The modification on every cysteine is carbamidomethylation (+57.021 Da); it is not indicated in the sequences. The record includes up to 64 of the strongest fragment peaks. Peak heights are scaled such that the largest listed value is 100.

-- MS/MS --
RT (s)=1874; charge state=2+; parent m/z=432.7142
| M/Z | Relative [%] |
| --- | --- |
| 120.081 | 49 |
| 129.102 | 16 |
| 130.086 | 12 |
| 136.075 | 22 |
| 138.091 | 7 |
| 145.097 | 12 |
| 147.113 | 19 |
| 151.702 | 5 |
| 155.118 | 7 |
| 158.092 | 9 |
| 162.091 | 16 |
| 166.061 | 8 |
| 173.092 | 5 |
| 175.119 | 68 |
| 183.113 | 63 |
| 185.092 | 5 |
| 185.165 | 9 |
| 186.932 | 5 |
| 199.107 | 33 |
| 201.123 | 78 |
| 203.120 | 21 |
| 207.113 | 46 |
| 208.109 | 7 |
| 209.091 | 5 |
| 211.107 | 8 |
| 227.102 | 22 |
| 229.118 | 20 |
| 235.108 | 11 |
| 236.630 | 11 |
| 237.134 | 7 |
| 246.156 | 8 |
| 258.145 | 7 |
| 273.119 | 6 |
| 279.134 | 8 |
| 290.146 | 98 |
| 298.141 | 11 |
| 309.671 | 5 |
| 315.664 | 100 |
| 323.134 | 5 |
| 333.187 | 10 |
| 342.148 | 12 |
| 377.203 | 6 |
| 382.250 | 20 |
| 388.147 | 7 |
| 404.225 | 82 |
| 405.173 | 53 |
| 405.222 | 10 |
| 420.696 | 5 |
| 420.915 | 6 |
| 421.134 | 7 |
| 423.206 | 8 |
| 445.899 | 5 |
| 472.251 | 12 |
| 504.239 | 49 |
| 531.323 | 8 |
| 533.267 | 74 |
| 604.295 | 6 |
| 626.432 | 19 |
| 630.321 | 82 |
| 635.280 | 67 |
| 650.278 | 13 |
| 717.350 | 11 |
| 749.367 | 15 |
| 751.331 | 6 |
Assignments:
immonium F	120.081
y1-17	158.092
y1	175.119
a2	207.113
b2	235.108
int. PEA	298.141
y6(2+)	315.664
y3	333.187
y4	404.225
y5	533.267
y6	630.321
y7	717.350
Candidate: FSPEAASR, confident
Mods: none
Monoisotopic mass: 863.4137 Da
Bonds covered: 6 of 7
Protein's organism: Homo sapiens
Measured neutral mass: 863.414 Da
Order taken from the database: A6-S7

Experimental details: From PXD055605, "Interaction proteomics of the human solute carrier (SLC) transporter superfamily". The origin of the sample is Homo sapiens. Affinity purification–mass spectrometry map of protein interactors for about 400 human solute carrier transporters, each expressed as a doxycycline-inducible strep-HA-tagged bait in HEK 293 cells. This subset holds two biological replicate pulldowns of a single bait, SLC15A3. Experimental condition: strain: HEK 293 Jump In T-REx; material: cells; genotype: overexpression of strep-HA-tagged SLC15A3; treatment: doxycycline induction; dose: 1 µg/mL doxycycline; time: 24 h induction; medium: high-glucose DMEM with 10% FBS; extract: StrepTactin affinity purification. Digestion enzyme: trypsin. Mass spectrometer Q Exactive, fragmentation HCD.